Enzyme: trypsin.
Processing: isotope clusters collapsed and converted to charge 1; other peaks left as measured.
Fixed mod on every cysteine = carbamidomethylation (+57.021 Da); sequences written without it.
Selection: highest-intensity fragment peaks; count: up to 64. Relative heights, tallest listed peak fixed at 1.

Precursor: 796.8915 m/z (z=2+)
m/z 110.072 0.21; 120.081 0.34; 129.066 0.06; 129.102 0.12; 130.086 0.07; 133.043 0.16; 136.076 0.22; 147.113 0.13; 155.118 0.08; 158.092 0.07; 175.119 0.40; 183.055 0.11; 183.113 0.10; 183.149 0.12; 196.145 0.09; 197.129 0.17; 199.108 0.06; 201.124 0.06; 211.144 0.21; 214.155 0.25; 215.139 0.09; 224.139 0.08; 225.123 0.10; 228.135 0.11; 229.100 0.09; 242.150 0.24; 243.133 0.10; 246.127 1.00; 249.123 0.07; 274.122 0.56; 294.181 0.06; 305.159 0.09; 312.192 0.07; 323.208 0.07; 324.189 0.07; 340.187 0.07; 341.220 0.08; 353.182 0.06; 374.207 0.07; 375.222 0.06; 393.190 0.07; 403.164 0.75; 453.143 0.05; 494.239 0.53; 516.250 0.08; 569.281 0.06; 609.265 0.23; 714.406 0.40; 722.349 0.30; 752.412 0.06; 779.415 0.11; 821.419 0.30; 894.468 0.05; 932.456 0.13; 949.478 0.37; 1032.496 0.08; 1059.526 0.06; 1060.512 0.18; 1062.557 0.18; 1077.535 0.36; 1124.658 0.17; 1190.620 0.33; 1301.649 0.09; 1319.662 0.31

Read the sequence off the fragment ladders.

Neutral mass 1591.768 Da (precursor m/z 796.8915, 2+).

From the C-terminus, the y series, with water plus one proton (19.018) as its origin:
y1 175.119: +156.101 = R
y3 393.190: +218.071 = a gap, perhaps A + M(+15.99), or M + S
y4 494.239: +101.049 = T
y5 609.265: +115.026 = D
y6 722.349: +113.084 = L/I
y7 821.419: +99.070 = V
y8 949.478: +128.059 = Q
y9 1077.535: +128.057 = Q
y10 1190.620: +113.085 = L/I
y11 1319.662: +129.042 = E
Between the last y ion and the whole peptide (MH+): 273.11 = a gap, perhaps C(+57.02) + L/I, or S + W

b series (read from the N-terminus; start 1.007, a proton):
b2 274.122: +273.115 = a gap, perhaps C(+57.02) + L/I, or S + W
b3 403.164: +129.042 = E
b4 516.250: +113.086 = L/I

Partial sequence: [273.115 Da]ELQQVLDT[218.071 Da]R. Leu and Ile weigh the same, so both are written L.

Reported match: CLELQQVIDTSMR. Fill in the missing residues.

273.115 Da is C(cam)L, whose residues add up to 273.115.
218.071 Da is SM, whose residues add up to 218.073.
Whole peptide: calculated 1591.770 Da, measured 1591.768.

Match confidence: 99%
Assigned peaks: 175.119 (y1 +R); 393.190 (y3 +SM); 494.239 (y4 +T); 609.265 (y5 +D); 722.349 (y6 +I); 821.419 (y7 +V); 949.478 (y8 +Q); 1077.535 (y9 +Q); 1190.620 (y10 +L); 1319.662 (y11 +E); 274.122 (b2 +CL); 403.164 (b3 +E); 516.250 (b4 +L); 158.092 (y1-NH3); 932.456 (y8-NH3); 1059.526 (y9-H2O); 1060.512 (y9-NH3); 1301.649 (y11-H2O); 133.043 (a1); 246.127 (a2); 214.155 (internal LQ-CO); 215.139 (internal LE-CO); 225.123 (internal LE-H2O); 228.135 (internal QV); 242.150 (internal LQ); 243.133 (internal LE); 341.220 (internal QVI)